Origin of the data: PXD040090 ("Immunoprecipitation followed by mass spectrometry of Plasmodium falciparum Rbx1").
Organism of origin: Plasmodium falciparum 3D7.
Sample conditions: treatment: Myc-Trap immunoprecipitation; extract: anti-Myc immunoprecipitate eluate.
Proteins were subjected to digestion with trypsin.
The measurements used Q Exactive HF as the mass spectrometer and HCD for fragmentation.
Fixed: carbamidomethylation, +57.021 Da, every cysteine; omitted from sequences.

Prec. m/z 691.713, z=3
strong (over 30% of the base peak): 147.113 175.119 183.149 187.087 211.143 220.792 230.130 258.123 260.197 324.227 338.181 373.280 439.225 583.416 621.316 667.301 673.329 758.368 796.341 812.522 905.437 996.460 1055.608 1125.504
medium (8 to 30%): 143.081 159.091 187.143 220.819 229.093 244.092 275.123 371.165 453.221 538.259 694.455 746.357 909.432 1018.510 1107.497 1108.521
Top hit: AANNIHHFINETQPILLK (0.99)
Molecular formula: C94H149N27O26
Calculated monoisotopic mass: 2072.1167 Da
Bond coverage: 10 of 17
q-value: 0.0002
Protein's organism: Plasmodium falciparum
Precursor neutral mass: 2072.117 Da
Matched peaks: {"143.081": "b2", "147.113": "y1", "187.143": "y3²⁺", "260.197": "y2", "324.227": "int(PIL)", "371.165": "b4", "373.280": "y3", "453.221": "b8²⁺", "583.416": "y5", "694.455": "y6-NH3", "758.368": "b7", "812.522": "y7", "905.437": "b8", "1018.510": "b9", "1055.608": "y9"}